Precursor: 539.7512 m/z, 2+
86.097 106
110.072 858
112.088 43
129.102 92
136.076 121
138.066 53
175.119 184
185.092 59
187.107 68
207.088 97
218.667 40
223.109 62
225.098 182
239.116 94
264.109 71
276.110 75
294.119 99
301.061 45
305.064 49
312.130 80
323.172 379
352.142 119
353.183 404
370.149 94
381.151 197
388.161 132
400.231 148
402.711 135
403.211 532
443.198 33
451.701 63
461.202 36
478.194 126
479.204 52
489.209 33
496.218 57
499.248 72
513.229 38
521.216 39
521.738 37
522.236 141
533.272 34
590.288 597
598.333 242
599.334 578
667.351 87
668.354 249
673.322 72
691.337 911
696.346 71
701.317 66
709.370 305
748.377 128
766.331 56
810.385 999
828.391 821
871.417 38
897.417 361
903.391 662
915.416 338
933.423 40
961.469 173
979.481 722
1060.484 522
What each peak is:
110.072	immonium H
112.088	immonium R-NH3
136.076	immonium Y
175.119	y(1)
207.088	internal-SH-H2O
223.109	a(2)
225.098	internal-SH
239.116	internal-HT
370.149	b(3)-H2O
388.161	b(3)
489.209	b(4)
533.272	y(5)
590.288	y(6)
673.322	y(7)-H2O
691.337	y(7)
810.385	y(8)-H2O
828.391	y(8)
897.417	y(9)-H2O
915.416	y(9)
Sequences that fit:
- YSHTGETAGR 99%
PTMs: none
Chemical formula: C44H67N15O17
Theoretical neutral mass: 1077.4839 Da
Explained intensity: 45%
Protein match: Transforming growth factor beta receptor type 3 (TGFBR3, Q03167)
Stretches of unproven order: E6-G9

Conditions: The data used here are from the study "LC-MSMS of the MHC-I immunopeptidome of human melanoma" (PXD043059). The sample was obtained from Homo sapiens. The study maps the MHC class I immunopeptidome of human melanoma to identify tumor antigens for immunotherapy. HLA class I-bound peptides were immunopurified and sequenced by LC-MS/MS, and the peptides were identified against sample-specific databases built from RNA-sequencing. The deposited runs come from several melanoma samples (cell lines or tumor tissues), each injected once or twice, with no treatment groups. Sample conditions: extract: MHC class I immunoprecipitated peptides. Enzyme: none (no digestion step). Note that the instrument was orbitrap.